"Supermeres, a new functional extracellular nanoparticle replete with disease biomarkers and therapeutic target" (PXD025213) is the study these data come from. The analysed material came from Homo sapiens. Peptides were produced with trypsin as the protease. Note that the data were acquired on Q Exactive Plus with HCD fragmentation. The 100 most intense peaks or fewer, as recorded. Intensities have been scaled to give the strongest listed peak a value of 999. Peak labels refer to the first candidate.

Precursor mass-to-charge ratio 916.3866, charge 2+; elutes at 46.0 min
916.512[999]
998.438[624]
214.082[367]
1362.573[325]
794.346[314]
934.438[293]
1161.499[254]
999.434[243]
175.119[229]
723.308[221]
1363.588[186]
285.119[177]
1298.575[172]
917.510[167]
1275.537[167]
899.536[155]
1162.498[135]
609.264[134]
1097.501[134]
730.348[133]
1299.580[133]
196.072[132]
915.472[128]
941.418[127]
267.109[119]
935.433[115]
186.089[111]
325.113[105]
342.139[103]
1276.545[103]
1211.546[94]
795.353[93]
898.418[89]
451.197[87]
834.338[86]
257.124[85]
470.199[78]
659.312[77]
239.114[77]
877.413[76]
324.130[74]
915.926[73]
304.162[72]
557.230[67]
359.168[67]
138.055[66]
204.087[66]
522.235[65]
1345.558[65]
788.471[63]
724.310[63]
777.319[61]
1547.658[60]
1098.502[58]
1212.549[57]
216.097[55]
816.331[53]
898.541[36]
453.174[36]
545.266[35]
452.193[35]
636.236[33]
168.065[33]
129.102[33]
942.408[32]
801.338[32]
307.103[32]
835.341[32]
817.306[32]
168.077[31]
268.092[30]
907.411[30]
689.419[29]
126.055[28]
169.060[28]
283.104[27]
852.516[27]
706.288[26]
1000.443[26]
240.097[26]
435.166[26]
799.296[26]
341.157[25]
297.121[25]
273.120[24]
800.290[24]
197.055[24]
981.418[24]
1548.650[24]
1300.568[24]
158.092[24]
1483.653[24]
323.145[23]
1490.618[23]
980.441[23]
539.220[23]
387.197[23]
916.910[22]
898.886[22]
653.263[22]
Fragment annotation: none
ID: not identified